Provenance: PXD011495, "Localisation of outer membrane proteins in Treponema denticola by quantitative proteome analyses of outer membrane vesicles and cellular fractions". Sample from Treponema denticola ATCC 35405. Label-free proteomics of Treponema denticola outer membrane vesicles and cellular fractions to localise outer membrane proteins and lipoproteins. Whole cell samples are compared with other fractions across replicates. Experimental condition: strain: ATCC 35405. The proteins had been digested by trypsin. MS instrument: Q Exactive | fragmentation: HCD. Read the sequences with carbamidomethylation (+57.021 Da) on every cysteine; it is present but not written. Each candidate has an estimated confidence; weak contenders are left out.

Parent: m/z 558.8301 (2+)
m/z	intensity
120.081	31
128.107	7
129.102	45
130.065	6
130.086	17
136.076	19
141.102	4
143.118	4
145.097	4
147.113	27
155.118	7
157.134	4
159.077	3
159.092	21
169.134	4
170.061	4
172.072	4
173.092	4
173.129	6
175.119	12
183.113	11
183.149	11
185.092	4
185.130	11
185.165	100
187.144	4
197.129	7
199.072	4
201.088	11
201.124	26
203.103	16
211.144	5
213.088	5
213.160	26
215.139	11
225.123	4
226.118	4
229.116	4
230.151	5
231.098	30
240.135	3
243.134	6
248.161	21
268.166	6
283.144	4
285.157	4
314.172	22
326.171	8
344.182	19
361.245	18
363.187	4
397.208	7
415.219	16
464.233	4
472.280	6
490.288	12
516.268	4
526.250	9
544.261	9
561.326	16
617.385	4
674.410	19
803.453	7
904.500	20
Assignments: [(129.102, "y1-18"), (130.086, "y1-17"), (147.113, "y1"), (185.165, "a2"), (213.160, "b2"), (230.151, "y2-18"), (248.161, "y2"), (314.172, "internal ELA"), (326.171, "internal TEL-18"), (344.182, "internal TEL"), (361.245, "y3"), (415.219, "internal TELA"), (472.280, "y4-18"), (490.288, "y4"), (561.326, "y5"), (674.410, "y6"), (803.453, "y7"), (904.500, "y8")]
Candidates, best first:
  LVTELAELTK	very strong, 99%
Theoretical neutral mass: 1115.6438 Da
Error: +1.7 ppm
Intensity explained: 52%
Bond coverage: 8 of 9
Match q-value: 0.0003
From protein: Uncharacterized protein (TDE_0605, Q73Q39)
Protein positions: 46-55
Order taken from the database: L1-V2